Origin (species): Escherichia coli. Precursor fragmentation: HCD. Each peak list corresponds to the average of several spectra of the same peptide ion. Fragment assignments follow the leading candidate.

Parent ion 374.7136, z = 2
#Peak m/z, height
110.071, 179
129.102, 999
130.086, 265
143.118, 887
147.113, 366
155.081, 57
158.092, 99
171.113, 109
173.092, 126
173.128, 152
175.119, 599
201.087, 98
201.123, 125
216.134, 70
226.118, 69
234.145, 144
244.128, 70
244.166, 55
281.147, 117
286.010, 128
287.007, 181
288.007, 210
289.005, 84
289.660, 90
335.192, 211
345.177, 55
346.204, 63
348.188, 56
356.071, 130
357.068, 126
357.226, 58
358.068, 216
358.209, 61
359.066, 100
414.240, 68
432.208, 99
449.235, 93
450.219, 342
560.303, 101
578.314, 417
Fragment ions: y1-H2O at 129.10, y1-NH3 at 130.09, a2 at 143.12, y1 at 147.11, b2 at 171.11, y2-H2O at 216.13, y2 at 234.15, internal KD at 244.13, y5-NH3 2+ at 281.15, y5 2+ at 289.66, y3 at 335.19, internal KDT at 345.18, y6 2+ at 346.20, y4-H2O at 432.21, y4 at 450.22, y5-H2O at 560.30, y5 at 578.31
Suggested sequence: GLKDTSK
ID confidence: 99%
Mods: none
Calculated monoisotopic mass: 747.4127 Da
Share of listed intensity explained: 59%
From protein: Pyruvate dehydrogenase E1 component (aceE, P0AFG8)
Protein positions: 216-222